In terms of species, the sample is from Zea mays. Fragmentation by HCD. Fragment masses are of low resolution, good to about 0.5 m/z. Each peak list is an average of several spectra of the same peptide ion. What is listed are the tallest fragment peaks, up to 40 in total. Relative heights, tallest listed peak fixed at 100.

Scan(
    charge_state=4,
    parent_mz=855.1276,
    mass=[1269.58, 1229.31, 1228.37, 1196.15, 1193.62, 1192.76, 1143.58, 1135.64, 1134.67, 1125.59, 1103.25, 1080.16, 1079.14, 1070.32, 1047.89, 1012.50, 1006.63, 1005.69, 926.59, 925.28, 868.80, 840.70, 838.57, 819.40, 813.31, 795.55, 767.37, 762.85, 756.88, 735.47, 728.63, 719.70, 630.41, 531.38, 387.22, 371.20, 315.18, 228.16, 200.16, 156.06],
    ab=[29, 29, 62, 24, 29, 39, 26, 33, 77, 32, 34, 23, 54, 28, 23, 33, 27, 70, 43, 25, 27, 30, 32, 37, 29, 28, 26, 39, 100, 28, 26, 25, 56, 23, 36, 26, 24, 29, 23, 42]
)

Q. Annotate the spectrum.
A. y1 +H 156.06, y4 +SGA 371.20, y7 +GTT 630.41, y8 +H 767.37, y9 +A 838.57, y10 +S 925.28, y11 +S 1012.50, y12 +I 1125.59, y14 +GS 1269.58, y15 2+ +W 728.63, y17 2+ +SH 840.70, y19 2+ +GD 926.59, y21 2+ +GT 1005.69, y22 2+ +M[Oxidation] 1079.14, y24 2+ +VQ 1192.76, y24 3+ 795.55, y25 2+ +A 1228.37, y25 3+ 819.40, b22 2+ 1103.25, y22-H2O 2+ 1070.32, b3-H2O 228.16, b4-H2O 315.18, b6-H2O 531.38

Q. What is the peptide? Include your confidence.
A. SGTSESVDSIAVQM[Oxidation]GTGDSHWGSISSAHGTTSGAH, probability 99%

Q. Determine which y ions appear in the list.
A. y1, y4, y7, y8, y9, y10, y11, y12, y14, y15, y17, y19, y21, y22, y24 and y25.

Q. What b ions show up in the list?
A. b22.

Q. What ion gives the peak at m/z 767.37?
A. The ion y8 accounts for m/z 767.37: the last 8 residues (HGTTSGAH), charge 1+.